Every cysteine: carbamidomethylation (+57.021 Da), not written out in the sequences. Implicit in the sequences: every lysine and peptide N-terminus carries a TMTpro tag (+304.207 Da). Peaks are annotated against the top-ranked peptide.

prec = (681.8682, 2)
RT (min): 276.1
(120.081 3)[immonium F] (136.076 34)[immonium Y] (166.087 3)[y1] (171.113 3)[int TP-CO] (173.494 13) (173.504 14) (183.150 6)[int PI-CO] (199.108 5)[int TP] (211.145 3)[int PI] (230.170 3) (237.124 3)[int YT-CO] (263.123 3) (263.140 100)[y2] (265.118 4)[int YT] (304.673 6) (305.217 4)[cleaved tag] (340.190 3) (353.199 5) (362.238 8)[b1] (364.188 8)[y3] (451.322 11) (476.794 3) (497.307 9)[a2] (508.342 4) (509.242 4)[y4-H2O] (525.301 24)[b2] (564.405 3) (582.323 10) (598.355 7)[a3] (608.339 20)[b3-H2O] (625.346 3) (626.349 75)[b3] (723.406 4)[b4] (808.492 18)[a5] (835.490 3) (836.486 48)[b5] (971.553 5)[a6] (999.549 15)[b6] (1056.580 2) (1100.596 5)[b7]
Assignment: GYTPIYTPF (99%)
Theoretical neutral mass: 1361.7192 Da
Bond coverage: 8 of 8
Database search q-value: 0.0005
Taxon: Mus musculus
Observed mass: 1361.722 Da
Termini: one end was not made by the enzyme
Order taken from the database: none

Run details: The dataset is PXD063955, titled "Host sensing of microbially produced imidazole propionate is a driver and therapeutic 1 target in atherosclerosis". Organism of origin: Mus musculus. The proteins underwent trypsin digestion. Fragmentation was carried out by HCD, with Orbitrap Fusion as the instrument.